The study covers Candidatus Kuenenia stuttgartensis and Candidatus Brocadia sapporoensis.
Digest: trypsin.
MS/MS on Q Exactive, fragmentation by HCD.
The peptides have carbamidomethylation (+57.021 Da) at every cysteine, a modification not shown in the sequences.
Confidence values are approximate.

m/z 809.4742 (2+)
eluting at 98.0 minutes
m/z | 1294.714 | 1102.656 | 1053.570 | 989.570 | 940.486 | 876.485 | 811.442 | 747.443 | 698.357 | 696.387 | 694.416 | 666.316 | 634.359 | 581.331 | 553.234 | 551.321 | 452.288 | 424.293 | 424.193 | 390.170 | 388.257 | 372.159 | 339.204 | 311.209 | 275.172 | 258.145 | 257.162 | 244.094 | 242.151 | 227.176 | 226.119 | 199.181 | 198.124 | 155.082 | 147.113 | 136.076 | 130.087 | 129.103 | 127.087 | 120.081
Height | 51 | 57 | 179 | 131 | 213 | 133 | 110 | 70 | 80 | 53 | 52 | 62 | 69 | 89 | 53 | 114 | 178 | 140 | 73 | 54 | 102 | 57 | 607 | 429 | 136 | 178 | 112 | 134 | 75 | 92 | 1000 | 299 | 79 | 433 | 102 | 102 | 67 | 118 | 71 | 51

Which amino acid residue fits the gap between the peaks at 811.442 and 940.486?
The separation is 129.044, consistent with glutamate (E) at residue mass 129.043.

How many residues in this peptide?
Its length is 14 residues.

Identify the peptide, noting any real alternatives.
LLPGALIELM[Oxidation]YIQK
Probability: 99%
Could also be: none found

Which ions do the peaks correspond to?
* 129.103 = y1-H2O
* 130.087 = y1-NH3
* 136.076 = Imm-Y
* 147.113 = y1
* 199.181 = a2
* 226.119 = int(PGA)
* 227.176 = b2
* 242.151 = int(GAL)
* 257.162 = y2-H2O
* 258.145 = y2-NH3
* 275.172 = y2
* 339.204 = int(LPGA)
* 372.159 = int(ELM[Oxidation]-H2O)
* 388.257 = y3
* 390.170 = int(ELM[Oxidation])
* 424.193 = int(LM[Oxidation]Y)
* 424.293 = a5
* 452.288 = b5
* 551.321 = y4
* 553.234 = int(ELM[Oxidation]Y)
* 581.331 = int(PGALIE)
* 634.359 = y5-CH4SO
* 696.387 = y12 2+
* 698.357 = y5
* 747.443 = y6-CH4SO
* 811.442 = y6
* 876.485 = y7-CH4SO
* 940.486 = y7
* 989.570 = y8-CH4SO
* 1053.570 = y8
* 1102.656 = y9-CH4SO
* 1294.714 = y11

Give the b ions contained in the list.
b2 and b5.

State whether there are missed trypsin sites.
Zero.

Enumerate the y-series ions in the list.
y1, y2, y3, y4, y5, y6, y7, y8, y11 and y12.